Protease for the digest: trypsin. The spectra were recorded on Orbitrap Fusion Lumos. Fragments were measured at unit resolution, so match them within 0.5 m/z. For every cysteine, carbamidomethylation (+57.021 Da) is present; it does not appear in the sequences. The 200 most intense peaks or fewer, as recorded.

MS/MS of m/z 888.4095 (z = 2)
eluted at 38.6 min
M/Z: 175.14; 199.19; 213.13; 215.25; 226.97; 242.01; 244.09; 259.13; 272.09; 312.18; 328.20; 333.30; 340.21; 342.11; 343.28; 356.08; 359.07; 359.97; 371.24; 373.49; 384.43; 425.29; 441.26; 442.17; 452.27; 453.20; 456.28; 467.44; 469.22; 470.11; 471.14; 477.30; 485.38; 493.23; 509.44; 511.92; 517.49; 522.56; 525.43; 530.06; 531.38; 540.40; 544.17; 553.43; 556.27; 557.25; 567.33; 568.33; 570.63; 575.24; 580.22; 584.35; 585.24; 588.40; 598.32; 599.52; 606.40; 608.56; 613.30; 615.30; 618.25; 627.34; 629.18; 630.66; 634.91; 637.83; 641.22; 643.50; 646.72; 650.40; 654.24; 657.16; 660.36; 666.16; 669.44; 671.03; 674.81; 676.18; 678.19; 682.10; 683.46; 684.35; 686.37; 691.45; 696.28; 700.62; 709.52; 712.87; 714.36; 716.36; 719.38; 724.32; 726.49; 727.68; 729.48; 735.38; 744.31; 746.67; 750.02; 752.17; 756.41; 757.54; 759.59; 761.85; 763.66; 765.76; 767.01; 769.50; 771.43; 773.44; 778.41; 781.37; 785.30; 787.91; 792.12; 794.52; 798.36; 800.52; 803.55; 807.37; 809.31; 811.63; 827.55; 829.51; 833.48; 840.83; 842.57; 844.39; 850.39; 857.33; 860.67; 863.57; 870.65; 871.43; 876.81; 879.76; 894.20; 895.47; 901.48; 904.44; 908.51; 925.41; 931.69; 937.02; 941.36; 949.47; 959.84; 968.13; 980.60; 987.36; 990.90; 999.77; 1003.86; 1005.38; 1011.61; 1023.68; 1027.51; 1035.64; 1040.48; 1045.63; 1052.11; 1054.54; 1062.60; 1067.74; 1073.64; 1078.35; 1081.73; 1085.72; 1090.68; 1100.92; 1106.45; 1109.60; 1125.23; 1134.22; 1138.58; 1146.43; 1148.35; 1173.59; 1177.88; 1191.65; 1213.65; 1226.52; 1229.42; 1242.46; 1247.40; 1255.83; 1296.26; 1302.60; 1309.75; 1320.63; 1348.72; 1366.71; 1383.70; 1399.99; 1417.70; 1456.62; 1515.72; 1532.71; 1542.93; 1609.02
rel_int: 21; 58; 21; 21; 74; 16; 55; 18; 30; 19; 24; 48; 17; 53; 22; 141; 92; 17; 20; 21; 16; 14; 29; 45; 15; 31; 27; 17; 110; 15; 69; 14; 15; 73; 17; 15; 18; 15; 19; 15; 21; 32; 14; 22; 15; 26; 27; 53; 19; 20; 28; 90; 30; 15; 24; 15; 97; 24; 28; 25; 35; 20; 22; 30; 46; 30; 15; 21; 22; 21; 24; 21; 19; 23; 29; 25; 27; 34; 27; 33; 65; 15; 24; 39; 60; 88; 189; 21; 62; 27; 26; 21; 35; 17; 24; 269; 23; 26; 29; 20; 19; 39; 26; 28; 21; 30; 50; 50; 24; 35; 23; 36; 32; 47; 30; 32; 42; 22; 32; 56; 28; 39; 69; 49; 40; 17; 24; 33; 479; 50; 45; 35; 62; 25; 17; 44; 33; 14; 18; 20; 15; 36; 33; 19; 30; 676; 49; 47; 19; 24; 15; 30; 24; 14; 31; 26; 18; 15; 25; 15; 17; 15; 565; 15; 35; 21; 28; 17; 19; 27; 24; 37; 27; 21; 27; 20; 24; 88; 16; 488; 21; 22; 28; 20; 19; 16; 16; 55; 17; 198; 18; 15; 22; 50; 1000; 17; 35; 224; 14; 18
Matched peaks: {"175.14": "y_1", "244.09": "b_3", "333.30": "y_3", "359.07": "b_4", "359.97": "b_4 M+1", "456.28": "b_5", "493.23": "y_4", "557.25": "a_6", "567.33": "b_6-H2O", "606.40": "y_5", "686.37": "a_7", "696.28": "b_7-H2O", "700.62": "y_12-H2O++", "709.52": "y_12++", "714.36": "b_7", "735.38": "y_6", "850.39": "y_7", "949.47": "y_8", "1062.60": "y_9", "1173.59": "y_10-H2O", "1191.65": "y_10", "1302.60": "y_11-H2O", "1320.63": "y_11", "1417.70": "y_12", "1515.72": "y_13-NH3", "1532.71": "y_13"}
ID: SGVDPEEIVDELCGTR
Confidence: 99%
Error: +0.1 ppm; Explained intensity: 50%; Cleavages seen: 12 of 15; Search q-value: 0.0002; Measured neutral mass: 1774.804 Da; Order taken from the database: S1-V3, G14-T15